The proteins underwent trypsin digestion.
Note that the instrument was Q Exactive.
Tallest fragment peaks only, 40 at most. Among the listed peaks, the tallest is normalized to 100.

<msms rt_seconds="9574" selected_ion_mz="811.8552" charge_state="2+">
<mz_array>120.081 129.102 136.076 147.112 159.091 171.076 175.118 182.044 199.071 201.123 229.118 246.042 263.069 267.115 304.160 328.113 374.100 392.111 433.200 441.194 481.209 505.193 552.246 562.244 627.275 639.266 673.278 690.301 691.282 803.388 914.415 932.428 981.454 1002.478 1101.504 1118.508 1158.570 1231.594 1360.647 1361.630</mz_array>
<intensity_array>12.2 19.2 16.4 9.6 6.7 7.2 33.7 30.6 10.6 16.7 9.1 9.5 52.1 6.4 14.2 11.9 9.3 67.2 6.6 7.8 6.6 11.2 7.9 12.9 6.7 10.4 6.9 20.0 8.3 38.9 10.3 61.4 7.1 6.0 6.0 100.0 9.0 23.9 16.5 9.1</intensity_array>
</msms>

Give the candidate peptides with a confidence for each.
DM(+15.99)ELWELQEEER (near certain, 99%)

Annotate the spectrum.
y1 (175.118), y2 (304.160), y3 (433.200), y4 (562.244), y5 (690.301), y6 (803.388), y7 (932.428), y8 (1118.508), y9 (1231.594), y10 (1360.647), b2 (263.069), b3 (392.111), b4 (505.193), b5 (691.282), y7-H2O (914.415), b2-CH4SO (199.071), b3-CH4SO (328.113), b3-H2O (374.100), b4-CH4SO (441.194), b5-CH4SO (627.275), W immonium (159.091)

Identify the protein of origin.
Eukaryotic translation initiation factor 3 subunit A (eif3a, Q6PCR7), residues 721 to 732; it is shared, with other genes numbering 1.

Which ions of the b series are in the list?
b2, b3, b4 and b5.